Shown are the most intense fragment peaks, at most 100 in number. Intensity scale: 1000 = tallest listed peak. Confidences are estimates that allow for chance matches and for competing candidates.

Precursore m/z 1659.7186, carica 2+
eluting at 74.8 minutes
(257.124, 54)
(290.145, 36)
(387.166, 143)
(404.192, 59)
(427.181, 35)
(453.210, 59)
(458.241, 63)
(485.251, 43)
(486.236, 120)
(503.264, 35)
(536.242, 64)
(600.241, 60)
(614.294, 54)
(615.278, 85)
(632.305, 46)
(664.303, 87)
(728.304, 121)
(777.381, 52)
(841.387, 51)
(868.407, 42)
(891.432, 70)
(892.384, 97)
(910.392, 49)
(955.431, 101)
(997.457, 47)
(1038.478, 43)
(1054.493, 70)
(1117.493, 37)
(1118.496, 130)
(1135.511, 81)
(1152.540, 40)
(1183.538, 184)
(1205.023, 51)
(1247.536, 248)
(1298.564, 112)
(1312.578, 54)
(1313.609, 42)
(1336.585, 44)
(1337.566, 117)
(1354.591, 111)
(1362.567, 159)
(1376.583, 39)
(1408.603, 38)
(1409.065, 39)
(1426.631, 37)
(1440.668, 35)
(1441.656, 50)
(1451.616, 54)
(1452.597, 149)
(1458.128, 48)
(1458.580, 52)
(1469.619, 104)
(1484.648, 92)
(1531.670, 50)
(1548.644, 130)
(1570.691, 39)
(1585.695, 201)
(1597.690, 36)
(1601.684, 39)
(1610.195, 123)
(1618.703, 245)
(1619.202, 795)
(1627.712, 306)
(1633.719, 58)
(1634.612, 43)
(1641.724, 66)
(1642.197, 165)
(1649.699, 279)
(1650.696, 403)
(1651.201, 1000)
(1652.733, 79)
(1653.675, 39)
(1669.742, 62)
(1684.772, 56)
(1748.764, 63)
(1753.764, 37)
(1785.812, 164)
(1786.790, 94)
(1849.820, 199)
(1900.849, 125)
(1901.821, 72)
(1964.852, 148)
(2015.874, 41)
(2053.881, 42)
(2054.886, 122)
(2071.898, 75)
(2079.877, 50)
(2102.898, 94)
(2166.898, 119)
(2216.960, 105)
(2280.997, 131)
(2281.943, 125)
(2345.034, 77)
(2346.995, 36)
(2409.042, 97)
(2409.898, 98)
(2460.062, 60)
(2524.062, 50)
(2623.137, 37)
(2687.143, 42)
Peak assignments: 290.145 = y2 +DR; 453.210 = y3 +Y; 600.241 = y4 +M(ox); 728.304 = y5 +Q; 841.387 = y6 +I; 955.431 = y7 +N; 1118.496 = y8 +Y; 1247.536 = y9 +E; 1362.567 = y10 +D; 1548.644 = y11 +W; 1649.699 = y12 +T; 1748.764 = y13 +V; 1849.820 = y14 +T; 1964.852 = y15 +D; 2079.877 = y16 +D; 2166.898 = y17 +S; 2409.042 = y19 +KN; 1205.023 = y19(2+); 2524.062 = y20 +D; 2687.143 = y21 +Y; 1408.603 = y22(2+) +E; 1458.128 = y23(2+) +V; 1531.670 = y24(2+) +F; 257.124 = b2 +QQ; 404.192 = b3 +F; 503.264 = b4 +V; 632.305 = b5 +E; 910.392 = b7 +YD; 1038.478 = b8 +K; 1152.540 = b9 +N; 1354.591 = b11 +SD; 1469.619 = b12 +D; 1570.691 = b13 +T; 1669.742 = b14 +V; 2071.898 = b17 +TWD; 664.303 = y5-64; 891.432 = y7-64; 1054.493 = y8-64; 1183.538 = y9-64; 1298.564 = y10-64; 1484.648 = y11-64; 1585.695 = y12-64; 1684.772 = y13-64; 1785.812 = y14-64; 1900.849 = y15-64; 2015.874 = y16-64; 2102.898 = y17-64; 2345.034 = y19-64; 2623.137 = y21-64; 1376.583 = y22-64(2+); 387.166 = b3-17; 485.251 = b4-18; 486.236 = b4-17; 614.294 = b5-18; 615.278 = b5-17; 892.384 = b7-18; 1135.511 = b9-17; 1336.585 = b11-18; 1337.566 = b11-17; 1451.616 = b12-18; 1452.597 = b12-17; 1652.733 = b14-17; 1753.764 = b15-17; 2053.881 = b17-18; 2054.886 = b17-17; 2346.995 = b19-17; 2460.062 = b20-18; 1627.712 = prec-64(2+); 1650.696 = prec-18(2+); 1651.201 = prec-17(2+)
Likeliest peptide: QQFVEYDKNSDDTVTWDEYNIQM(ox)YDR
Reliability: 99%
PTMs: oxidation on M23
Elemental formula: C144H204N36O53S
Bond coverage: 23 of 25
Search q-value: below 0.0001
Protein match: Reticulocalbin-2 (RCN2, Q14257)
Position in protein: 104-129
Observed mass: 3317.423 Da
Order not shown by the fragments: D25-R26

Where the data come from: The analysed material came from Homo sapiens. Proteolytic enzyme: trypsin. Fragmentation: HCD; instrument: Q Exactive HF.